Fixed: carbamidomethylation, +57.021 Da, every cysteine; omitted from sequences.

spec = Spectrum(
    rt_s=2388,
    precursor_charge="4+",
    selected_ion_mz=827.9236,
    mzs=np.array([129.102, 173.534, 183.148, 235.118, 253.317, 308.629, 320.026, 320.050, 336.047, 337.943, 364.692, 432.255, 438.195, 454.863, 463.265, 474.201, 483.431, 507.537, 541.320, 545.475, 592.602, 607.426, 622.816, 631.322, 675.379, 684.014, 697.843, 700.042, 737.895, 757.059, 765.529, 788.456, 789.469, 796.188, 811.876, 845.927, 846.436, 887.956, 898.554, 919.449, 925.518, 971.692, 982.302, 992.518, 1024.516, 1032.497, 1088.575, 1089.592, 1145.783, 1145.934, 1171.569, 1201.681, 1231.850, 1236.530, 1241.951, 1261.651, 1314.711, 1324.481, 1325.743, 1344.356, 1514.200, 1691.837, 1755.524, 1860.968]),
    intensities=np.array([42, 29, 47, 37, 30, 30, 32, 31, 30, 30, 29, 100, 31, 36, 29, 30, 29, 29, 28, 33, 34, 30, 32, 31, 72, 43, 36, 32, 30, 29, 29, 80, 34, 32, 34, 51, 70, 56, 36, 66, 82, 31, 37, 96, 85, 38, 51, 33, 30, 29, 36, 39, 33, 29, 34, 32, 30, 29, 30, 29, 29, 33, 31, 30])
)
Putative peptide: KTPHLVNLNEDPLM[+15.9949]SECLLYHIKDGVTR (fairly confident)
PTMs: oxidation on M14 | Elemental formula: C144H234N40O45S2 | Theoretical neutral mass: 3307.6693 Da | Mass error: -1.2 ppm | Matched intensity: 37% | Bond coverage: 10 of 27 | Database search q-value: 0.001 | Protein: Kinesin-like protein KIF1C (KIF1C, O43896) | Residues: 497-524 | Species: Homo sapiens | Neutral mass: 3307.665 Da | Stretches of unproven order: K1-D11, P12-L13, S15-E16, C17-L18, K23-D24, G25-R28
Assignments:
m/z 432.255: y4
m/z 463.265: y8++
m/z 622.816: b11-NH3++
m/z 631.322: b11++
m/z 675.379: y6
m/z 737.895: y12++
m/z 788.456: y7
m/z 845.927: y14++
m/z 846.436: y14++ iso1
m/z 919.449: y15++
m/z 925.518: y8
m/z 992.518: y17-CH4SO++
m/z 1024.516: y17++
m/z 1088.575: y9
m/z 1201.681: y10
m/z 1261.651: b11

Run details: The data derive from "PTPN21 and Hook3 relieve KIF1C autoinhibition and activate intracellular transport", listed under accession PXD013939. Species of origin: Homo sapiens. Experimental condition: material: purified recombinant KIF1C-GFP; treatment: none (KIF1C alone); salt: 150 mM NaCl. The proteins were cleaved with trypsin. For these measurements the instrument was Orbitrap Fusion.